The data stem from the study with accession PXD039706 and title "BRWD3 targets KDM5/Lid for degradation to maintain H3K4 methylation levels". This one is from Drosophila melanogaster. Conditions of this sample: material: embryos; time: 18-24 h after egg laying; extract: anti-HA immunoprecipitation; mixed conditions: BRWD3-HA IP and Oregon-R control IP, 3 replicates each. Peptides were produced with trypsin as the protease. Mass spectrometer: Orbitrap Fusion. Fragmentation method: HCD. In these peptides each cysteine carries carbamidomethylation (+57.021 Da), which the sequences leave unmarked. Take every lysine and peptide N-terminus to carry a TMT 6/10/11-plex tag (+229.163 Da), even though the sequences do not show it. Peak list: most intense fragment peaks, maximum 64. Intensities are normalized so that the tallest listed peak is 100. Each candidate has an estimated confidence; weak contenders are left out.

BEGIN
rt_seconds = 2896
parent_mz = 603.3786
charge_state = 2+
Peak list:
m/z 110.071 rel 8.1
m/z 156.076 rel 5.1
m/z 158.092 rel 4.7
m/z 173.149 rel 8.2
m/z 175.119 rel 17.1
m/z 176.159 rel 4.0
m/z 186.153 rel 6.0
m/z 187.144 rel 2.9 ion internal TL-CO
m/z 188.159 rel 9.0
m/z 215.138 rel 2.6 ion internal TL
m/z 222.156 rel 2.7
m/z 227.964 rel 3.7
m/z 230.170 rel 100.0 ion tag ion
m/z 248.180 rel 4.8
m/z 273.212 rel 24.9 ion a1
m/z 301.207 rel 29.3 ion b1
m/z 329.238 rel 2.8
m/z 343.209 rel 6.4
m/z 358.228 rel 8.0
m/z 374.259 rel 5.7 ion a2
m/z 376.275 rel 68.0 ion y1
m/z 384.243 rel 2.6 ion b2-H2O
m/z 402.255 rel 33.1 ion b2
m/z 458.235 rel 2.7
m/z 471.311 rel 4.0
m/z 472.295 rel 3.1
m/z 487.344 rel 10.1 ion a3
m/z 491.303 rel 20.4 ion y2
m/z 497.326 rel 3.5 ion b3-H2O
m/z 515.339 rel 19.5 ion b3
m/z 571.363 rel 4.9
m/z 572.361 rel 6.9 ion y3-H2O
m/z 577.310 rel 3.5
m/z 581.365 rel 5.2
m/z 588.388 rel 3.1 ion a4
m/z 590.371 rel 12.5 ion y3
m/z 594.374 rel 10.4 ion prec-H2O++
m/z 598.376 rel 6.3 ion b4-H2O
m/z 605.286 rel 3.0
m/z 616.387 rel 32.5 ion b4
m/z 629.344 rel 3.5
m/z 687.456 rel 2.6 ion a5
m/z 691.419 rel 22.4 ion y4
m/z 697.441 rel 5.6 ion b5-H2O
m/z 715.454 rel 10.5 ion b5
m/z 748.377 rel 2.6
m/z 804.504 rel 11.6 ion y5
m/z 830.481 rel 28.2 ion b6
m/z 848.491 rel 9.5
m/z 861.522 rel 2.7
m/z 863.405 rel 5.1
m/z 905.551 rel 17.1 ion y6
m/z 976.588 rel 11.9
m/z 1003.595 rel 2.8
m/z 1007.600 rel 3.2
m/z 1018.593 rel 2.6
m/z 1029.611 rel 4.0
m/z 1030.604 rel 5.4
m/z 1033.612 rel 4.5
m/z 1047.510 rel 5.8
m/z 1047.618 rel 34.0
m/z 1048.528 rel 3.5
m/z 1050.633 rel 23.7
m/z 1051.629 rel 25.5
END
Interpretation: ATLTVDK
Estimated probability: 99%
Elemental formula: C48[13C]8H98N10[15N]2O16
Error: -0.5 ppm
Share of listed intensity explained: 65%
Neutral mass: 1204.743 Da